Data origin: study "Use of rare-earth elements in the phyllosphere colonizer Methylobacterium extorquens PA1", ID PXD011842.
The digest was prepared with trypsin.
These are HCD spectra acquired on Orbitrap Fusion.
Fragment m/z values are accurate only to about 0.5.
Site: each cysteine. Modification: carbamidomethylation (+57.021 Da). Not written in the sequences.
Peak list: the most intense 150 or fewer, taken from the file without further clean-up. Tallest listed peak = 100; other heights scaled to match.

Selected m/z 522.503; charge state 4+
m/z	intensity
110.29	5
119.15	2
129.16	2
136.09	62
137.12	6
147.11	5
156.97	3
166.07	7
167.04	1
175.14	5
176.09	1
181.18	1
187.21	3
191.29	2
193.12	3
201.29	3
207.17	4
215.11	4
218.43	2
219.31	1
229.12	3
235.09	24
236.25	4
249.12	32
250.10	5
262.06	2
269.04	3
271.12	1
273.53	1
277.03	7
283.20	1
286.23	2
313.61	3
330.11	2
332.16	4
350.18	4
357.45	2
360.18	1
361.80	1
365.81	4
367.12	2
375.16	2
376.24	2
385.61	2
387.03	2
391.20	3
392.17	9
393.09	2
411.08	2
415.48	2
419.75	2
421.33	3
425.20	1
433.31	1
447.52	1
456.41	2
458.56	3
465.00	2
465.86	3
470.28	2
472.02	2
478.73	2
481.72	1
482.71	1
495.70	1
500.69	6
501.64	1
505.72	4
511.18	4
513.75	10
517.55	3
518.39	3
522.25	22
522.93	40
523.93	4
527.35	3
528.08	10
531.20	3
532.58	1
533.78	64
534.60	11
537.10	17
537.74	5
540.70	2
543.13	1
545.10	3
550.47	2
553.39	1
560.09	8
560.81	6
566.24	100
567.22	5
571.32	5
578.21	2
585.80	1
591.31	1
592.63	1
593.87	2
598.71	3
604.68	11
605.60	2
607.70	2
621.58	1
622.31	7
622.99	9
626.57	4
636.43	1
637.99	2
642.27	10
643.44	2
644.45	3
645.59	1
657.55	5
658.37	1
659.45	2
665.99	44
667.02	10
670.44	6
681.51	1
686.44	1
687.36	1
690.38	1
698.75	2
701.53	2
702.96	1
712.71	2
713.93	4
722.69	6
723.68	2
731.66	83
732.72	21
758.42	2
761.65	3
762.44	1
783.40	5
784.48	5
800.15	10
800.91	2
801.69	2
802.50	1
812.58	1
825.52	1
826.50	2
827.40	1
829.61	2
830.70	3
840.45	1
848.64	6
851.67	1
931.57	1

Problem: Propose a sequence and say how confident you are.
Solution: YLDPHMSGSCTGHVTLRR (confidence 0.99)

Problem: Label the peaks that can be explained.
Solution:
136.09 → immonium Y
175.14 → y1
249.12 → a2
392.17 → b3
393.09 → b3 isotope
533.78 → y14+++
566.24 → y15+++
604.68 → y16+++
642.27 → y17+++
644.45 → y5
645.59 → y5 isotope
665.99 → y12++
731.66 → y13++
800.15 → y14++

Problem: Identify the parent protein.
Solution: Ribosome hibernation promoting factor (raiA, A0A1S1P060), residues 32 to 49.